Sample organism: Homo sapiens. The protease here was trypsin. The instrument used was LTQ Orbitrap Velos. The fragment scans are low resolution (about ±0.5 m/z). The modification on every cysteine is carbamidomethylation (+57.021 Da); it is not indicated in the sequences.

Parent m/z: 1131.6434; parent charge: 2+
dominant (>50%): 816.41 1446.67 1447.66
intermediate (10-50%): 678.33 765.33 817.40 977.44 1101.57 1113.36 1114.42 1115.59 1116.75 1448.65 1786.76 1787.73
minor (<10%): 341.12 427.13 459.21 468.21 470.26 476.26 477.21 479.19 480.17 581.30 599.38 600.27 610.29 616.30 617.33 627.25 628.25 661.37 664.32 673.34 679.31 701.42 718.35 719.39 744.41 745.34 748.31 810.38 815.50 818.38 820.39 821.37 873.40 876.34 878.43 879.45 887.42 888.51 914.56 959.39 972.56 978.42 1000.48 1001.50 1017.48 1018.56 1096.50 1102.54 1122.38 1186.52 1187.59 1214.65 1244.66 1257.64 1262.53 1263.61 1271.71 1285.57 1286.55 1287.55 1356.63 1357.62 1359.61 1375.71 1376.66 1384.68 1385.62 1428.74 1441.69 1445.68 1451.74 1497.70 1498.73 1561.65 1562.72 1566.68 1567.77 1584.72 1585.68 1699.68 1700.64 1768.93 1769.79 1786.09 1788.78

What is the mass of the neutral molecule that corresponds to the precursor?
Mass (neutral) 2261.272 Da, computed as (m/z − 1.00728) × 2.

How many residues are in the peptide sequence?
21 residues long.

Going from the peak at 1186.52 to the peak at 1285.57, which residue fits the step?
Delta = 99.05; match: valine (V) (residue mass 99.07).

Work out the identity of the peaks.
| m/z | ion |
|---|---|
| 581.30 | y5 |
| 678.33 | y6 |
| 765.33 | y7 |
| 878.43 | y8 |
| 977.44 | y9 |
| 1262.53 | y12 |
| 1375.71 | y13 |
| 1446.67 | y14 |
| 1561.65 | y15 |
| 1786.76 | y17 |
| 1018.56 | y19++ |
| 701.42 | b6 |
| 816.41 | b7 |
| 887.42 | b8 |
| 1000.48 | b9 |
| 1186.52 | b11 |
| 1285.57 | b12 |
| 1384.68 | b13 |
| 1497.70 | b14 |
| 1584.72 | b15 |
| 661.37 | y6-NH3 |
| 748.31 | y7-NH3 |
| 959.39 | y9-H2O |
| 1428.74 | y14-H2O |
| 1769.79 | y17-NH3 |
| 459.21 | b4-NH3 |
| 1566.68 | b15-H2O |
| 673.34 | a6 |
| 972.56 | a9 |
| 1101.57 | a10 |
| 1257.64 | a12 |
| 1122.38 | precursor-H2O++ |
| 679.31 | y6 isotope |
| 817.40 | b7 isotope |
| 879.45 | y8 isotope |
| 888.51 | b8 isotope |
| 978.42 | y9 isotope |
| 1001.50 | b9 isotope |
| 1187.59 | b11 isotope |
| 1263.61 | y12 isotope |
| 1286.55 | b12 isotope |
| 1376.66 | y13 isotope |
| 1385.62 | b13 isotope |
| 1447.66 | y14 isotope |
| 1498.73 | b14 isotope |
| 1562.72 | y15 isotope |
| 1585.68 | b15 isotope |
| 1787.73 | y17 isotope |

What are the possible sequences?
LLSR(+6)PQDALEGVVLSPSLEAR(+6) (prob. 0.99)

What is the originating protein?
ATPase family AAA domain-containing protein 3A (ATAD3A, Q9NVI7), residues 307 to 327.

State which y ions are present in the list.
y5, y6, y7, y8, y9, y12, y13, y14, y15, y17 and y19.

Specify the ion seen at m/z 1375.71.
You are looking at y13 at m/z 1375.71, which corresponds to the last 13 residues (LEGVVLSPSLEAR), charge 1+.